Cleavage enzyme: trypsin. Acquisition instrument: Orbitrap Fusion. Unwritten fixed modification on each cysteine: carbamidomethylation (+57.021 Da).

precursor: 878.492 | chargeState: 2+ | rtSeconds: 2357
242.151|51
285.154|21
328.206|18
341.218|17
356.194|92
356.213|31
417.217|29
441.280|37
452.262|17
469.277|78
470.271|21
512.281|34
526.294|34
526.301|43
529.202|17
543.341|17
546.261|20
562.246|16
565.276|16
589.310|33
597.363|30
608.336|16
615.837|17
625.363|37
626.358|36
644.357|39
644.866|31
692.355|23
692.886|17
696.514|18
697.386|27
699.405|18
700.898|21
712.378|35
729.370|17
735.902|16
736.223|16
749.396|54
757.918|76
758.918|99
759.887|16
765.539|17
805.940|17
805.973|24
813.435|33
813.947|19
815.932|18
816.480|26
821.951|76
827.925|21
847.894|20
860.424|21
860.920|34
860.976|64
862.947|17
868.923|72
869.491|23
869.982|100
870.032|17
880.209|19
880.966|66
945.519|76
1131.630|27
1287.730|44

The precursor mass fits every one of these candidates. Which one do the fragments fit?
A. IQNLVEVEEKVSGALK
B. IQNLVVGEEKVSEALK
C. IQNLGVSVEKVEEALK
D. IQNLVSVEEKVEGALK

The peptide is IQNLGVSVEKVEEALK (C).

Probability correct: 99%
Peaks accounted for:
p-NH3 2+	869.982
b3	356.194
b4	469.277
y15 2+	821.951
y8	945.519
y14 2+	757.918
b2	242.151
y12	1287.730
b5	526.301
y12 2+	644.357
a4	441.280
b6	625.363
b10-NH3 2+	526.294
y15-NH3 2+	813.435
y5	589.310
y10	1131.630
y7	816.480
p-H2O 2+	869.491
y13 2+	700.898
internal NLG	285.154
b6-NH3	608.336